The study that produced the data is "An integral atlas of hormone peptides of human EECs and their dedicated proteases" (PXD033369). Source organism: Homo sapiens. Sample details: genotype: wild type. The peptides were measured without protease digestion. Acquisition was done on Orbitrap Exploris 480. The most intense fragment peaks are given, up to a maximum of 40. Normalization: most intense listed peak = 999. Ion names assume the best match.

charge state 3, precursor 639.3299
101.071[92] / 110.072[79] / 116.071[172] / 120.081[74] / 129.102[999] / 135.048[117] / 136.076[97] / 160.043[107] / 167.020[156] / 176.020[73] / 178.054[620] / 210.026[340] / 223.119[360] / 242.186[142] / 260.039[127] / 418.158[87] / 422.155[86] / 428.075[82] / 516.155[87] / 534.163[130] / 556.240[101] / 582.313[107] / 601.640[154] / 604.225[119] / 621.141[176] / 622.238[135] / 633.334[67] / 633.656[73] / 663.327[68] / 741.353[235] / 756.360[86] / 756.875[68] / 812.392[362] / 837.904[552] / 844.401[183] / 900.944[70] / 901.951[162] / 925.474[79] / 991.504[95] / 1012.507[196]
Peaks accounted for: 556.24 y5, 741.35 y7 +GK, 812.39 y8 +A, 925.47 y9 +L, 1012.51 y10 +S, 837.90 y15^2, 901.95 y16^2 +K, 601.64 y16^3, 242.19 b2 +IK, 663.33 b5 +YEE, 991.50 b8 +LQS, 633.33 precursor-18^3, 633.66 precursor-17^3, 422.16 internal YEE, 101.07 Q immonium, 110.07 H immonium, 136.08 Y immonium
First choice: IKYEELQSLAGKHGDDL (confidence 0.99)
Formula: C84H134N22O29; Theoretical neutral mass: 1914.9687 Da; Precursor error: -0.4 ppm; Bonds covered: 8 of 16; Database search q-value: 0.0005; From protein: Keratin, type II cytoskeletal 8 (KRT8, P05787); Location: 284-300; Species: Homo sapiens; Measured neutral mass: 1914.968 Da